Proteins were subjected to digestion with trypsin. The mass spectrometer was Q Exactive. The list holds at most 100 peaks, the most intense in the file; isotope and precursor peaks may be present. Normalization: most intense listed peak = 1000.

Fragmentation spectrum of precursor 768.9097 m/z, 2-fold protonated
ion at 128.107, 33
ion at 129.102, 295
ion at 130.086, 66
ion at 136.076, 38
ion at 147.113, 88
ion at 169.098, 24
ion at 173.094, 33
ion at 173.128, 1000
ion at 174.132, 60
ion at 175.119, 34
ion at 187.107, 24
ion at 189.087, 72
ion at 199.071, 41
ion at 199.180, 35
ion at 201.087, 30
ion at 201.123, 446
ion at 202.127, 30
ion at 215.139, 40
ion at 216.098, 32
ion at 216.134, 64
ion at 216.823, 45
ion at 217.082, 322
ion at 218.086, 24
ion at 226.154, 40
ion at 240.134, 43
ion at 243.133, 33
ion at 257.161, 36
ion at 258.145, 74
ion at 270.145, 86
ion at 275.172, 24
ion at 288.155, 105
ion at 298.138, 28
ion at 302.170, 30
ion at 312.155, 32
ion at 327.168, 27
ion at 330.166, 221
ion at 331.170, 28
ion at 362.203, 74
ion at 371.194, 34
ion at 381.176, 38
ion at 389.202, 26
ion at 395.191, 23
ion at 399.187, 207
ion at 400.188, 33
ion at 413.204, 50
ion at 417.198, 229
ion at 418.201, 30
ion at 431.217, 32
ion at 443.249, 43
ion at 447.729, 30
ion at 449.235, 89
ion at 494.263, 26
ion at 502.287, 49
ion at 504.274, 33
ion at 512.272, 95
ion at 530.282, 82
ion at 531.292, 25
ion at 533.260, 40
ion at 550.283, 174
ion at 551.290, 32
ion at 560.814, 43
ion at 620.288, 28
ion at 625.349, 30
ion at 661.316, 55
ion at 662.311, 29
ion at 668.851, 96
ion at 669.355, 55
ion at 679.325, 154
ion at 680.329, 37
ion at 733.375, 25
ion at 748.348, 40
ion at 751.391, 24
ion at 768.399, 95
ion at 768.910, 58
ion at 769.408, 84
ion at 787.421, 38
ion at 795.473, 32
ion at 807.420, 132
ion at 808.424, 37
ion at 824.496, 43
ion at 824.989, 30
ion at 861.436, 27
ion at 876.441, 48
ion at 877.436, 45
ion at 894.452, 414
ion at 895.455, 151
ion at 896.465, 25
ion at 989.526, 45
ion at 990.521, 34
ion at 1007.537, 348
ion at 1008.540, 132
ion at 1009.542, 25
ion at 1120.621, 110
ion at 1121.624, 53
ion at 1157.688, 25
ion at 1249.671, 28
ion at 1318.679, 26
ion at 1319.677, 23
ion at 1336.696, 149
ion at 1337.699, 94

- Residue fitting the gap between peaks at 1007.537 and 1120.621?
  The gap equals 113.084 and corresponds to leucine or isoleucine (L/I), which has a residue mass of 113.084.

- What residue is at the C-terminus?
  Lysine, K.

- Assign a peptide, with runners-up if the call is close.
    TVSEIISKETSSQK (99%)

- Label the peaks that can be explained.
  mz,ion
129.102,y1-H2O
130.086,y1-NH3
147.113,y1
169.098,int(VS-H2O)
173.128,a2
174.132,a2 M+1
187.107,int(VS)
189.087,int(TS)
199.071,int(SE-H2O)
201.123,b2
202.127,b2 M+1
215.139,int(EI-CO)
216.098,int(SQ)
216.134,int(SK)
217.082,int(SE)
218.086,int(SE) M+1
243.133,int(EI)
257.161,y2-H2O
258.145,y2-NH3
270.145,b3-H2O
275.172,y2
288.155,b3
312.155,int(SEI-H2O)
330.166,int(SEI)
331.170,int(SEI) M+1
362.203,y3
389.202,a4
399.187,b4-H2O
400.188,b4-H2O M+1
417.198,b4
418.201,b4 M+1
443.249,int(SEII)
447.729,y8²⁺
449.235,y4
502.287,a5
504.274,y9²⁺
512.272,b5-H2O
530.282,b5
533.260,y5-NH3
550.283,y5
551.290,y5 M+1
560.814,y10²⁺
625.349,b6-H2O
661.316,y6-H2O
668.851,y12²⁺
669.355,y12²⁺ M+1
679.325,y6
680.329,y6 M+1
768.910,parent²⁺
769.408,parent²⁺ M+1
807.420,y7
808.424,y7 M+1
876.441,y8-H2O
894.452,y8
895.455,y8 M+1
896.465,y8 M+2
989.526,y9-H2O
990.521,y9-H2O M+1
1007.537,y9
1008.540,y9 M+1
1009.542,y9 M+2
1120.621,y10
1121.624,y10 M+1
1249.671,y11
1318.679,y12-H2O
1319.677,y12-H2O M+1
1336.696,y12
1337.699,y12 M+1

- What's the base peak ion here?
  Peak m/z 173.128 -> a2: the first 2 residues (TV), charge 1+, minus CO.

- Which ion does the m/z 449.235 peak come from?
  Identity of m/z 449.235: y4 - the last 4 residues (SSQK), charge 1+.

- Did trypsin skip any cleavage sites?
  1, located after K8.

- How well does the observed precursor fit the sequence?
  Calculated m/z: 768.9094; error: +0.4 ppm.